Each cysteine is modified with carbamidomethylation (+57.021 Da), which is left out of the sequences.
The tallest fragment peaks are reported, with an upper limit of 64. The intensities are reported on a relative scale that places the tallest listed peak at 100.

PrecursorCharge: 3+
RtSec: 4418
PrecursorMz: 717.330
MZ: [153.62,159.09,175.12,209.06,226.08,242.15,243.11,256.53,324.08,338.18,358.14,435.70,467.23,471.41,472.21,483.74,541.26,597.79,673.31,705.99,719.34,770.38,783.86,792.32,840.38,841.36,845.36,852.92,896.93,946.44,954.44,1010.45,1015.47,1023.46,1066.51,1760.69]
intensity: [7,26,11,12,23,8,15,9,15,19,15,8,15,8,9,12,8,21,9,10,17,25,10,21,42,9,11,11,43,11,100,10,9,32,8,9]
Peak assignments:
175.12	y1 +R
338.18	y2 +Y
467.23	y3 +E
483.74	y7(2+)
597.79	y9(2+) +LD
719.34	y11(2+) +QD
840.38	y13(2+) +NQ
896.93	y14(2+) +L
954.44	y15(2+) +D
243.11	b2 +NQ
358.14	b3 +D
226.08	b2-NH3
Match: NQDLNQQDLDRDLDEYR [99%]
Modifications: none
Theoretical neutral mass: 2148.9672 Da
Protein match: Uncharacterized protein (RvY_02606-1, A0A1D1UR39)
Measured neutral mass: 2148.968 Da
Residues the ladder does not order: N1-Q2, N5-Q6, Q7-D8, L9-D10, R11-D14

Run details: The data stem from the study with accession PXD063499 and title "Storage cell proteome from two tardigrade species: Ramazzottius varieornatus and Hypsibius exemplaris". The study covers Ramazzottius varieornatus and Hypsibius exemplaris. Recorded for this sample: material: storage cells; treatment: starved 48 h. Peptides were produced with trypsin as the protease. Acquisition: HCD on Orbitrap Exploris 480.